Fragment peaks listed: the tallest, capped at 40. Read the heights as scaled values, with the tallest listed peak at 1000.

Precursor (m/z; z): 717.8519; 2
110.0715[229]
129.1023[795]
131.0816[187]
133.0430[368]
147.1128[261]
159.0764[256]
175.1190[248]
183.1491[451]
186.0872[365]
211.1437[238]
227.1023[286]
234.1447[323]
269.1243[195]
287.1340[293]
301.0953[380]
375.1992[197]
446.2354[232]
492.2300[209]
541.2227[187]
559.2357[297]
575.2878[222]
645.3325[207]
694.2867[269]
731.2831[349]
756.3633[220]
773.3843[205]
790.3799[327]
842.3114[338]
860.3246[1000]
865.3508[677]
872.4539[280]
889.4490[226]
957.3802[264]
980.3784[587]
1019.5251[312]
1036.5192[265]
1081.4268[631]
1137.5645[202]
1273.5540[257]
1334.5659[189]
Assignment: ANTEFVQAQANNK
Reliability: 99%
Modifications: none | Matched intensity: 30% | Bond coverage: 9 of 12 | Organism: Spodoptera frugiperda | Neutral mass: 1433.689 Da
Fragment ions:
110.0715[229] "?"
129.1023[795] "y(1)-H2O"
131.0816[187] "?"
133.0430[368] "?"
147.1128[261] "y(1)"
159.0764[256] "?"
175.1190[248] "?"
183.1491[451] "?"
186.0872[365] "b(2)"
211.1437[238] "?"
227.1023[286] "?"
234.1447[323] "?"
269.1243[195] "b(3)-H2O"
287.1340[293] "b(3)"
301.0953[380] "?"
375.1992[197] "y(3)"
446.2354[232] "y(4)"
492.2300[209] "?"
541.2227[187] "?"
559.2357[297] "?"
575.2878[222] "?"
645.3325[207] "y(6)"
694.2867[269] "?"
731.2831[349] "?"
756.3633[220] "y(7)-NH3"
773.3843[205] "y(7)"
790.3799[327] "b(7)"
842.3114[338] "?"
860.3246[1000] "?"
865.3508[677] "?"
872.4539[280] "y(8)"
889.4490[226] "?"
957.3802[264] "?"
980.3784[587] "?"
1019.5251[312] "y(9)"
1036.5192[265] "?"
1081.4268[631] "?"
1137.5645[202] "?"
1273.5540[257] "?"
1334.5659[189] "?"

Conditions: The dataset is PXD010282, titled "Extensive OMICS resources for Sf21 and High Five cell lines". The study covers Spodoptera frugiperda and Trichoplusia ni. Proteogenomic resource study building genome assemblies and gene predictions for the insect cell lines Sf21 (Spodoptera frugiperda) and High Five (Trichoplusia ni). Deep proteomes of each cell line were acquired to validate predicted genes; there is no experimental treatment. Experimental condition: strain: Sf21; material: cells; extract: tryptic peptides, high pH reversed-phase prefractionated; method: MaxQuant Andromeda peak list, HCD FTMS. The proteins had been digested by trypsin. Peaks come from MaxQuant's processed lists, in which most multiply charged fragments are given as 1+.